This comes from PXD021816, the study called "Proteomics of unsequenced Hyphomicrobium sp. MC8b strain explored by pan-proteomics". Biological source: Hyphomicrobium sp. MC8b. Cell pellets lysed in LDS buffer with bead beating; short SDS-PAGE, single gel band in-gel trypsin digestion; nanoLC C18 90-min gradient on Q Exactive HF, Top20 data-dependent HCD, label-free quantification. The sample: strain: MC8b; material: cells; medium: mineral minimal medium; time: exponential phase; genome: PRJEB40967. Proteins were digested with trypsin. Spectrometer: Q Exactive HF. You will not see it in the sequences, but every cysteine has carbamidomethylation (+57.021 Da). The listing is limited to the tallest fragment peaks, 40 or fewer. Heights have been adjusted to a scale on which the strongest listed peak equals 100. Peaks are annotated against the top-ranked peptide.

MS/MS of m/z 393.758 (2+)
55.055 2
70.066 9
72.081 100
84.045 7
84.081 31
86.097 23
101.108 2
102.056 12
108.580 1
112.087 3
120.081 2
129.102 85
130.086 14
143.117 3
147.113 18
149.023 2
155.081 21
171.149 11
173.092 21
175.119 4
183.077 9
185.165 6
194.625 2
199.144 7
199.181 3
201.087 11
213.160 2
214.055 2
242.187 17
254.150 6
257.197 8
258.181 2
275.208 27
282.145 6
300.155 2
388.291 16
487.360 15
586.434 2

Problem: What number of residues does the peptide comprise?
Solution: It contains 7 residues.

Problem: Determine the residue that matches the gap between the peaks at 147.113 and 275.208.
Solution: For a gap of 128.095, the match is lysine (K), with residue mass 128.095.

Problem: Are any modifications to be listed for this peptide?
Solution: Negative.

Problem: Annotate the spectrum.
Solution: y1 +K (147.113), y2 +K (275.208), y3 +I (388.291), y4 +V (487.360), y5 +V (586.434), b2 +EA (201.087), b3 +V (300.155), y1-H2O (129.102), y1-NH3 (130.086), y2-H2O (257.197), y2-NH3 (258.181), b2-H2O (183.077), b3-H2O (282.145), a1 (102.056), a2 (173.092), internal-VV-CO (171.149), internal-VI-CO (185.165), internal-VV (199.144), internal-VI (213.160), internal-IK (242.187), imm V (72.081), imm E-H2O (84.045), imm K-NH3 (84.081), imm L/I (86.097), imm K (101.108)

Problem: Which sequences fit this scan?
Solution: EAVVIKK
Posterior probability: 0.99
Not ruled out: nothing close

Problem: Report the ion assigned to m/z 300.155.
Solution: The ion b3 accounts for m/z 300.155: the first 3 residues (EAV), charge 1+.

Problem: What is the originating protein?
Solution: Polyhydroxyalkanoate synthesis repressor PhaR (SAMN04488557_2763, A0A1I7NQ15, Hyphomicrobium facile), residues 15 to 21 (other genes whose proteins hold it: 1).

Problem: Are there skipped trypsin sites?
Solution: Yes, 1: after K6.